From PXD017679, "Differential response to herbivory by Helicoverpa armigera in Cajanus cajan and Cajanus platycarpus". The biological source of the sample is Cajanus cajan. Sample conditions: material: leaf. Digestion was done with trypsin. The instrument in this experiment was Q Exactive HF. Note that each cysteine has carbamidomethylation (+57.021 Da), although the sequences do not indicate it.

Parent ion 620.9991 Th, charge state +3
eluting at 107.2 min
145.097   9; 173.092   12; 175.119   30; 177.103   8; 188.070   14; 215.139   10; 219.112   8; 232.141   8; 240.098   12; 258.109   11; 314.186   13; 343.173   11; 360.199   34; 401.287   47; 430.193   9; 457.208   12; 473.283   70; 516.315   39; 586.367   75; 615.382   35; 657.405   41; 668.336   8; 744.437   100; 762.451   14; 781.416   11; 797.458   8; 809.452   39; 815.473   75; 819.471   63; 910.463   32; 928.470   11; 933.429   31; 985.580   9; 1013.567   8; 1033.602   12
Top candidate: TAEQVAFEGIASAIIQGR (99%)
PTMs: none; Molecular formula: C81H133N23O27; Theoretical neutral mass: 1859.9741 Da; Matched intensity: 60%; Bonds covered: 12 of 17; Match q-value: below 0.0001; Protein's organism: Cajanus cajan; Stretches of unproven order: T1-A2, E3-Q4, V5-E8
Marked peaks: {"175.119": "y1", "232.141": "y2", "360.199": "y3", "473.283": "y4", "586.367": "y5", "657.405": "y6", "744.437": "y7", "815.473": "y8", "985.580": "y10", "173.092": "b2", "430.193": "b4", "933.429": "b9", "343.173": "y3-NH3", "797.458": "y8-H2O", "145.097": "a2", "219.112": "int AF", "240.098": "int EQ-H2O", "258.109": "int EQ"}
Another precursor seems to contribute: LEGEREITLGFVDLLR (3+, m/z 620.68): y3 401.287, y4 516.315, y5 615.382, y6 762.451, y7 819.471, b8 928.470, y9 1033.602